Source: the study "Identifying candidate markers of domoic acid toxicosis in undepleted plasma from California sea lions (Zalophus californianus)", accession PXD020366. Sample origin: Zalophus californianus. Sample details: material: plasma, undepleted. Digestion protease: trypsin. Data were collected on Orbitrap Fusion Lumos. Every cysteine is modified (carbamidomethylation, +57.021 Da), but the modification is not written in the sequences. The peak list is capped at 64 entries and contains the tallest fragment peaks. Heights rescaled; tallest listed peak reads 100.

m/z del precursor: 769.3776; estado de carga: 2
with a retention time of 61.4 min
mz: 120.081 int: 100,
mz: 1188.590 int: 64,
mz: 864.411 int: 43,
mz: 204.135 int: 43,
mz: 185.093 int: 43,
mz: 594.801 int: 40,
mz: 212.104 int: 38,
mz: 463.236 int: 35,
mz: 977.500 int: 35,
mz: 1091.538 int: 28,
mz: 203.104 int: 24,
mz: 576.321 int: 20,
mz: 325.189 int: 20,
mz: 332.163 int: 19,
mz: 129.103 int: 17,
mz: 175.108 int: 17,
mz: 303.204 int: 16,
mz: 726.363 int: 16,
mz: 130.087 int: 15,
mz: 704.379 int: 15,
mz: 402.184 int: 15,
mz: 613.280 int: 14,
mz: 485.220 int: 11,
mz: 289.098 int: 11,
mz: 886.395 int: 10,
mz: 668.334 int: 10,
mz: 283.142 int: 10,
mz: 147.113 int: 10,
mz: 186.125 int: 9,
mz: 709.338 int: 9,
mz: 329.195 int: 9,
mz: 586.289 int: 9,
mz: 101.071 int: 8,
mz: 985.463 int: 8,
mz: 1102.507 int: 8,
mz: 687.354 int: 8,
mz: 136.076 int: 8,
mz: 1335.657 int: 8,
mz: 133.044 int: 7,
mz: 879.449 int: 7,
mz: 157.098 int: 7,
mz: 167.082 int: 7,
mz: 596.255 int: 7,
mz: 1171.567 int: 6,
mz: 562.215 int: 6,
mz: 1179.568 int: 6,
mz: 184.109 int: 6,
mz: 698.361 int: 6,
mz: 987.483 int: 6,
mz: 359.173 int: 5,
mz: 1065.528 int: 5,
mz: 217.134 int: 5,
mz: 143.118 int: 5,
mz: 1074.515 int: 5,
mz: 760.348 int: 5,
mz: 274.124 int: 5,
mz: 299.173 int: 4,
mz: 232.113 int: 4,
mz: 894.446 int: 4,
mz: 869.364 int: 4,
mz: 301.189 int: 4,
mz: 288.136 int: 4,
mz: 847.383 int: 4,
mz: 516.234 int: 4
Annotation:
147.11 → y1+
204.14 → y2+
303.20 → y3+
463.24 → y4+
576.32 → y5+
704.38 → y6+
864.41 → y7+
977.50 → y8+
1091.54 → y9+
1188.59 → y10+
594.80 → y10++
1335.66 → y11+
668.33 → y11++
203.10 → b2+
129.10 → y1-H2O+
130.09 → y1-NH3+
186.13 → y2-H2O+
687.35 → y6-NH3+
847.38 → y7-NH3+
1074.52 → y9-NH3+
1171.57 → y10-NH3+
586.29 → y10-NH3++
185.09 → b2-H2O+
332.16 → b3-H2O+
175.11 → a2+
157.10 → internal VG
184.11 → internal PN-CO
212.10 → internal PN
274.12 → internal LC
289.10 → internal CQ
325.19 → internal PNL
359.17 → internal FPN
402.18 → internal LCQ
485.22 → internal PNLC
562.22 → internal CQLC
613.28 → internal PNLCQ
726.36 → internal PNLCQL
101.07 → imm Q
120.08 → imm F
133.04 → imm C(cam)
Interpretation: TTFPNLCQLCVGK
Confidence: 99%
Runners-up: none
Modified residues: only the fixed ones
Molecular formula: C66H108N18O20S2
Calculated monoisotopic mass: 1536.7429 Da
Precursor mass error: -1.4 ppm
Share of listed intensity explained: 84%
Bonds covered: 11 of 12
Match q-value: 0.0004
Organism: Zalophus californianus
Neutral mass: 1536.741 Da